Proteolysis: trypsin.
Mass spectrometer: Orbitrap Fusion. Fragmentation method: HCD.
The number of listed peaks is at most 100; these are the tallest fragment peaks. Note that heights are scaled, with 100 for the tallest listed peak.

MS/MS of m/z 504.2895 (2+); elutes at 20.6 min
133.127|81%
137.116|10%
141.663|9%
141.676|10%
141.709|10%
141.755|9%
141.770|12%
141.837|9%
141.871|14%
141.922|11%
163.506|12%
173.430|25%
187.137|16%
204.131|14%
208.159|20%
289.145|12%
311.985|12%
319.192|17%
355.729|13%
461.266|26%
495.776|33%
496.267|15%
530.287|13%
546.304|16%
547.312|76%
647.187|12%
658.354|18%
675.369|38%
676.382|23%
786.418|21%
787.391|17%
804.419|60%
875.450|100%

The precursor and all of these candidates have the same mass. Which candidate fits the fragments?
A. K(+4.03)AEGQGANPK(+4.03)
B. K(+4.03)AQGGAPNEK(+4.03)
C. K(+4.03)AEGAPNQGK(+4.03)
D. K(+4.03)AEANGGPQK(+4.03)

C, that is, K(+4.03)AEGAPNQGK(+4.03). The b and y ions that match come to 3 for A, 2 for B, 6 for C and 3 for D.

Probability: 0.99
Assigned peaks:
y1-H2O+ 133.127
b2-NH3+ 187.137
y2+ 208.159
y3-NH3+ 319.192
b5+ 461.266
parent-NH3++ 495.776
y5-NH3+ 530.287
y5+ 547.312
y7+ 675.369
y8-NH3+ 787.391
y8+ 804.419
y9+ 875.450